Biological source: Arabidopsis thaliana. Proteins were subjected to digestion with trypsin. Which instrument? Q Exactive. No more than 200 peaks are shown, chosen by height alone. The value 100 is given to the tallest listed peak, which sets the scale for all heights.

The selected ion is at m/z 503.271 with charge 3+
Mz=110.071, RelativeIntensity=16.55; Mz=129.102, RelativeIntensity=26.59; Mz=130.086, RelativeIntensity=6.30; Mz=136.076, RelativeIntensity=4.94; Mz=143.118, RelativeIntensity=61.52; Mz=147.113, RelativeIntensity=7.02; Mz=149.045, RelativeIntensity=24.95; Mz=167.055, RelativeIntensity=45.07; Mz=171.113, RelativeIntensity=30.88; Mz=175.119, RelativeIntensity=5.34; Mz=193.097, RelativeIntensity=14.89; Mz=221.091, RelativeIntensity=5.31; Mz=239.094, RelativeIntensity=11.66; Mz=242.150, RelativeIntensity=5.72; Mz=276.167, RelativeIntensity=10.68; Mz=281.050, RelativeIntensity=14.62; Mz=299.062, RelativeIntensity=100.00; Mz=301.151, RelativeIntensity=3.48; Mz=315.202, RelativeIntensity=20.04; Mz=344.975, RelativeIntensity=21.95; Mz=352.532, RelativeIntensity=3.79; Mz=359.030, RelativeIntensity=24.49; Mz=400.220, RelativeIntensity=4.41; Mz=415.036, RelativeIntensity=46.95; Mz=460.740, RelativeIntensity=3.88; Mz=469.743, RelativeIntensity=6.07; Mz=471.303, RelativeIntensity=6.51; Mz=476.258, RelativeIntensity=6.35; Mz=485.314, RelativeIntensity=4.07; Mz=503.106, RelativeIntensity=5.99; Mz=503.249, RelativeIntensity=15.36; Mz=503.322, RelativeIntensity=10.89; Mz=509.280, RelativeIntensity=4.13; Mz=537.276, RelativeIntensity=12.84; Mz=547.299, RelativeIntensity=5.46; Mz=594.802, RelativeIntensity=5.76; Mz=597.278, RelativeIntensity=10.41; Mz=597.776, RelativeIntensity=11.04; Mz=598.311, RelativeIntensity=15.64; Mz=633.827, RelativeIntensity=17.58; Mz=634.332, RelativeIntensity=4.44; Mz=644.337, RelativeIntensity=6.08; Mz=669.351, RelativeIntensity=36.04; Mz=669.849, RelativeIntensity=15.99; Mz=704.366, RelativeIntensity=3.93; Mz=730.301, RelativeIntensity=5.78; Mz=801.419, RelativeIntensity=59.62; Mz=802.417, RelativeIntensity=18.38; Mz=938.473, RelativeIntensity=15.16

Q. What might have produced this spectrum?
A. AVAASAVHPASEGGKR (very strong, 99%)

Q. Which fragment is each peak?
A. 110.071 (Imm-H), 143.118 (a2), 171.113 (b2), 175.119 (y1), 242.150 (b3), 301.151 (AASA internal), 400.220 (b5), 460.740 (y9-H2O 2+), 469.743 (y9 2+), 537.276 (b12-H2O 2+), 598.311 (y12 2+), 633.827 (y13 2+), 669.351 (y14 2+), 669.849 (y14 2+ M+1), 704.366 (y7), 801.419 (y8), 802.417 (y8 M+1), 938.473 (y9)
Another precursor seems to contribute: RGYVASNSKDDPAK [z=3] - 147.113 (y1), 315.202 (y3), 476.258 (b4), 547.299 (b5), 634.332 (b6)